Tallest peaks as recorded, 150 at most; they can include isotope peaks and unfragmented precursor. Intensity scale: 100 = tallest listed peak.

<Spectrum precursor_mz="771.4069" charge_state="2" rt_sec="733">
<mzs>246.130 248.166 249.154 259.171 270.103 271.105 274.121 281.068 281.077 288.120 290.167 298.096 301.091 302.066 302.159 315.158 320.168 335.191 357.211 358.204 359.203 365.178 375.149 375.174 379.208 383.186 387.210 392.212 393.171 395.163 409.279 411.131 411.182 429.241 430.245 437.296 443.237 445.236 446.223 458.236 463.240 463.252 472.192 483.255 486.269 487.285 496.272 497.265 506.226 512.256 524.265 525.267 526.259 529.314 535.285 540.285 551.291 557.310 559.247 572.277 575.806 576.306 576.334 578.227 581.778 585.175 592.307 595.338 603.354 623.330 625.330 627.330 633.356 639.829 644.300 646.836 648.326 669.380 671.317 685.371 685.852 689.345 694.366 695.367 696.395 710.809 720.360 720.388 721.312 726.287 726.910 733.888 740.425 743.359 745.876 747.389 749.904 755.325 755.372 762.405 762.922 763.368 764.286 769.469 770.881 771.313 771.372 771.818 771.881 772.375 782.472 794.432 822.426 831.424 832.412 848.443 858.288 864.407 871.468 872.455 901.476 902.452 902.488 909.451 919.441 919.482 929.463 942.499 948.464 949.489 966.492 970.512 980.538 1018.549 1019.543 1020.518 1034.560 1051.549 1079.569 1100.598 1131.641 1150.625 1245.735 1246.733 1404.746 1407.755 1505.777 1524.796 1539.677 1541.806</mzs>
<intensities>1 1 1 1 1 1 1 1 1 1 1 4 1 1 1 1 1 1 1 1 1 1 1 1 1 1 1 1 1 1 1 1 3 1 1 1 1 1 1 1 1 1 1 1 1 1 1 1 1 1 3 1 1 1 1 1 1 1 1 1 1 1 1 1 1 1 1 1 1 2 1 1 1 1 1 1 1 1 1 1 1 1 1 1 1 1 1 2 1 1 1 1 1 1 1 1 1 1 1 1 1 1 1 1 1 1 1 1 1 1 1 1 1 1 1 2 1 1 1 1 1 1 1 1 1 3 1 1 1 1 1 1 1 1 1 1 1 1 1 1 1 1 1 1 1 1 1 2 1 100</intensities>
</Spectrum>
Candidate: HC[Carbamidomethyl]IIVAQSGIAGSTK (confidence 0.99)
Formula: C65H112N20O21S; Calculated monoisotopic mass: 1540.8032 Da; Share of listed intensity explained: 83%; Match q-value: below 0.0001; From protein: UDP-3-O-acylglucosamine N-acyltransferase (lpxD, B2UND2); Residues the ladder does not order: S13-K15
Fragment assignments: 270.103 is a2, 298.096 is b2, 335.191 is y3, 383.186 is a3, 392.212 is y4, 393.171 is b3-H2O, 411.182 is b3, 445.236 is y5-H2O, 446.223 is y5-NH3, 463.252 is y5, 524.265 is b4, 525.267 is b4 13C, 540.285 is b10++, 557.310 is y12-H2O++, 575.806 is b11++, 576.334 is y6, 595.338 is a5, 623.330 is b5, 633.356 is y7, 689.345 is b14-H2O++, 694.366 is b6, 695.367 is b6 13C, 720.388 is y8, 762.405 is p-H2O++, 794.432 is a7, 822.426 is b7, 831.424 is y9-NH3, 848.443 is y9, 901.476 is y10-H2O, 902.452 is y10-NH3, 909.451 is b8, 919.482 is y10, 948.464 is b9-H2O, 1018.549 is y11, 1019.543 is y11 13C, 1079.569 is b10, 1131.641 is y12, 1404.746 is y14, 1541.806 is p

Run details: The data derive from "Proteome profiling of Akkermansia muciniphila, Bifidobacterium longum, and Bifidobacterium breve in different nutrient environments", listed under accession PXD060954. The specimen is from Akkermansia muciniphila ATCC BAA-835. Conditions of this sample: strain: ATCC BAA-835; treatment: monoculture; medium: BHI base medium; material: cell pellet; time: 24 h. Digestion enzyme: trypsin. Mass spectrometer used: timsTOF Pro.